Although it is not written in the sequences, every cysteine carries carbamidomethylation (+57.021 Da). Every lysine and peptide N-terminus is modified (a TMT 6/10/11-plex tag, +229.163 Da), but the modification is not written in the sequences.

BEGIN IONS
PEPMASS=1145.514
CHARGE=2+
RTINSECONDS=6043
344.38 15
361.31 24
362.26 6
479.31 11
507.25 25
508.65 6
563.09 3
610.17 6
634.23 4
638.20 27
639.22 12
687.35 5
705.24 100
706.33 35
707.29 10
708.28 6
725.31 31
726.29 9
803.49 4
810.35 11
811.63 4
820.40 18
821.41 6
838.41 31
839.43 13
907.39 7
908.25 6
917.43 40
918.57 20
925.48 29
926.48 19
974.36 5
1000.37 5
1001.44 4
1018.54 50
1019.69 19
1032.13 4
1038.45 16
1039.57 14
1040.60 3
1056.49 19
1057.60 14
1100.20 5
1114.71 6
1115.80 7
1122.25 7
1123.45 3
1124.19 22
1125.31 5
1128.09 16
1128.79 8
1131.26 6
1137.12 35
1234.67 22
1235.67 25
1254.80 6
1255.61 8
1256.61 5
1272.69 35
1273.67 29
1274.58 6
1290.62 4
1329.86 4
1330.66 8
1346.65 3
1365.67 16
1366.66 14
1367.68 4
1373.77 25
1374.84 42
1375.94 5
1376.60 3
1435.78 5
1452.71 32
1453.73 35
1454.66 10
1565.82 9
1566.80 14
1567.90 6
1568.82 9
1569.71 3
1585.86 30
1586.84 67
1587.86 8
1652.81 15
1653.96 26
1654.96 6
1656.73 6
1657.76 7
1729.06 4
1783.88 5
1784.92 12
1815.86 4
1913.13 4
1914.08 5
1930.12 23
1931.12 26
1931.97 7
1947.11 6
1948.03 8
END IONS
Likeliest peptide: NYMSLSMSETPDAASDADR (confidence 99%)
Modifications: only the fixed ones; Formula: C90[13C]4H149N24[15N]O37S2; Calculated monoisotopic mass: 2289.0092 Da; Explained intensity: 67%; Bond coverage: 13 of 18; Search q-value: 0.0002; Precursor neutral mass: 2289.013 Da
Peak assignments:
b_1 344.38
y_3 361.31
y_3 iso1 362.26
a_2 479.31
b_2 507.25
y_6 634.23
b_3 638.20
b_3 iso1 639.22
y_7-H2O 687.35
y_7 705.24
y_7 iso1 706.33
b_4 725.31
b_4 iso1 726.29
y_8-NH3 803.49
y_8 820.40
b_5 838.41
b_5 iso1 839.43
b_6-H2O 907.39
y_9 917.43
y_9 iso1 918.57
b_6 925.48
b_6 iso1 926.48
y_10 1018.54
y_10 iso1 1019.69
b_7-H2O 1038.45
b_7 1056.49
b_7 iso1 1057.60
a_8 1115.80
y_12 1234.67
b_9-H2O 1254.80
b_9-NH3 1255.61
b_9-NH3 iso1 1256.61
b_9 1272.69
b_9 iso1 1273.67
y_13 1365.67
y_13 iso1 1366.66
b_10 1373.77
y_14-NH3 1435.78
y_14 1452.71
b_11-NH3 1453.73
b_11-NH3 iso1 1454.66
y_15 1565.82
b_12-NH3 1568.82
b_12-NH3 iso1 1569.71
b_12 1585.86
y_16 1652.81
b_13 1656.73
b_13 iso1 1657.76
y_17 1783.88
b_16 1930.12
b_16 iso1 1931.12

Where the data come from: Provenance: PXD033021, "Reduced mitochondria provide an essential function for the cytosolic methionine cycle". The sample under study is from Paratrimastix pyriformis. Experimental condition: material: cells; tmt channels: differential centrifugation subcellular fractions (LOPIT). The protease here was trypsin. Acquisition details: instrument Orbitrap Fusion, fragmentation CID. MS2 resolution: low (0.5 m/z tolerance).